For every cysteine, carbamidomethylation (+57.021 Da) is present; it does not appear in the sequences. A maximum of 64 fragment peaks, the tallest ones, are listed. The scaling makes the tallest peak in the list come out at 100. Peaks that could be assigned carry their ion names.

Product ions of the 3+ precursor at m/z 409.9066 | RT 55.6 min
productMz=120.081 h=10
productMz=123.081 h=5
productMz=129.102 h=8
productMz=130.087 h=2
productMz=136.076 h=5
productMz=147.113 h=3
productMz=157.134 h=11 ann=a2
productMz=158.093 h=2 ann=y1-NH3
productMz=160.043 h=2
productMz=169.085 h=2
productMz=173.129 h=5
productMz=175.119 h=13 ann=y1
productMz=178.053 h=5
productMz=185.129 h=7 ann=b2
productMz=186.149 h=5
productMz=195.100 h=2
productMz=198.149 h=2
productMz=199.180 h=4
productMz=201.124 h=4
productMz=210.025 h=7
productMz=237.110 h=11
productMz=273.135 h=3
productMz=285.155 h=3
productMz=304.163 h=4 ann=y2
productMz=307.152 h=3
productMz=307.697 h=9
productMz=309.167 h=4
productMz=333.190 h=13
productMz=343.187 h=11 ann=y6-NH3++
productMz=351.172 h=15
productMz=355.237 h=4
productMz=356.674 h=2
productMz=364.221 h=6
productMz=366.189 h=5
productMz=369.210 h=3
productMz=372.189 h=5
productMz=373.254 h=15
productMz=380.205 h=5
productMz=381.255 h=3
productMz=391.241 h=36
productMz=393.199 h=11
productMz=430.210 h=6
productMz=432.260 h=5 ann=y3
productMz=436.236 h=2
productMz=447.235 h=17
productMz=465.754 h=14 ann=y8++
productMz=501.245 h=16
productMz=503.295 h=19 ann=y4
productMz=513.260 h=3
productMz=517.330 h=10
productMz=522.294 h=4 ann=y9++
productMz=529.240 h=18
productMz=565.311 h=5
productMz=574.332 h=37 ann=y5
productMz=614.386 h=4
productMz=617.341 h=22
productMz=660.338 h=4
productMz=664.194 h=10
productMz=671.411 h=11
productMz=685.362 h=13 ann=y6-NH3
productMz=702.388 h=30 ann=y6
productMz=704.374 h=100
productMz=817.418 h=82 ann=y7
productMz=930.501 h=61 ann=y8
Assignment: LAILDQAAKER
Conf.: secure
PTMs: none | Molecular formula: C53H94N16O17 | Monoisotopic mass: 1226.6983 Da | Precursor mass error: -0.3 ppm | Share of listed intensity explained: 41% | Taxon: Chlamydomonas reinhardtii | Observed mass: 1226.698 Da | Order not fixed by the main ion series: L1-A2

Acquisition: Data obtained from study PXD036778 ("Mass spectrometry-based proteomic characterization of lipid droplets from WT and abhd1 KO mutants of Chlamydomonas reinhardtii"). The analysed material came from Chlamydomonas reinhardtii. Recorded for this sample: material: isolated lipid droplets; treatment: nitrogen starvation; genotype: abhd1-1 knockout. enzyme=trypsin. Spectrometer: Q Exactive HF.